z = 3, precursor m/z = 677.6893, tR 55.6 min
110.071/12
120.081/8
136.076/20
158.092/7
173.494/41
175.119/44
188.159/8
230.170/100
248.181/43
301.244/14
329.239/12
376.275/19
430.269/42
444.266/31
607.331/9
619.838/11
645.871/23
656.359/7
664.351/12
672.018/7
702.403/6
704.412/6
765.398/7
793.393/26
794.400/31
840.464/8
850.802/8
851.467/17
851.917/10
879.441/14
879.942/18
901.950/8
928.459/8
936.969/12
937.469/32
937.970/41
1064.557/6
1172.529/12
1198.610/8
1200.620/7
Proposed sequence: (tmt)-VDYGEYTDK(tmt)NNVR - 99%
Modified residues: a TMT 6/10/11-plex tag on the N-terminus and a TMT 6/10/11-plex tag on K9
Formula: C83[13C]8H141N21[15N]2O29
Share of listed intensity explained: 56%
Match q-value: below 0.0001
Taxon: Sus scrofa
Order taken from the database: Y6-D8
Marked peaks:
230.170	cleaved tag
175.119	y1+
430.269	y5++
794.400	y11++
444.266	b2+
793.393	b5+
136.076	imm. Y
879.942	b11++ iso1
879.441	b11++
301.244	a1+
1172.529	b8+
664.351	b4+
329.239	b1+
619.838	y8++
851.917	y12++
607.331	b3+
158.092	y1-NH3+
765.398	b9++
672.018	parent-NH3+++

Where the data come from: Source species: Sus scrofa domesticus. The sample: strain: Large White; material: myocardial tissue. Proteolysis: trypsin. Spectra were acquired by HCD fragmentation; the instrument was Orbitrap Fusion.